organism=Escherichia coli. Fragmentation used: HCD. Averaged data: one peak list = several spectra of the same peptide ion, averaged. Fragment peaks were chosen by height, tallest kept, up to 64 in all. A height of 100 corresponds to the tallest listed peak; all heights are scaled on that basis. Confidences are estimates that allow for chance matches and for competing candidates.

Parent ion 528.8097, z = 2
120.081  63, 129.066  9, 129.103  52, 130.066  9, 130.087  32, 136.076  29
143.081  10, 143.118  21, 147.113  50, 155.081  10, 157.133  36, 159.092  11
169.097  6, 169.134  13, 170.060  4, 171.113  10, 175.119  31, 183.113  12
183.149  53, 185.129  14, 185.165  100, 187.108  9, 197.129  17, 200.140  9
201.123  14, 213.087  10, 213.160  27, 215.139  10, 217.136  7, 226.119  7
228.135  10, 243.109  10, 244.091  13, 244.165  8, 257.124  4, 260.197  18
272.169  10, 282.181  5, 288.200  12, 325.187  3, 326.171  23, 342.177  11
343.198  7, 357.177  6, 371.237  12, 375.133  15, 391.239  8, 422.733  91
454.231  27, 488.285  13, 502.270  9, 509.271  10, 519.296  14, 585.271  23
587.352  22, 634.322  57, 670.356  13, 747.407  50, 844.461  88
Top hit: VLPLDQMLK
Estimated confidence: near certain
Close rivals: none found
Monoisotopic mass: 1055.6049 Da | Share of listed intensity explained: 55% | Bond coverage: 7 of 8 | Source protein: Modulator of FtsH protease HflK (hflK, P0ABC7) | Residues: 352-360 | Order not fixed by the main ion series: V1-L2
Fragment annotation:
y1-H2O: 129.103
y1-NH3: 130.087
y1: 147.113
a2: 185.165
b2: 213.160
internal DQ: 244.091
y2: 260.197
internal PLD: 326.171
internal LDQ: 357.177
internal DQM: 375.133
y3: 391.239
y7^2: 422.733
internal PLDQ: 454.231
y4-NH3: 502.270
y4: 519.296
internal PLDQM: 585.271
y5: 634.322
y6: 747.407
y7: 844.461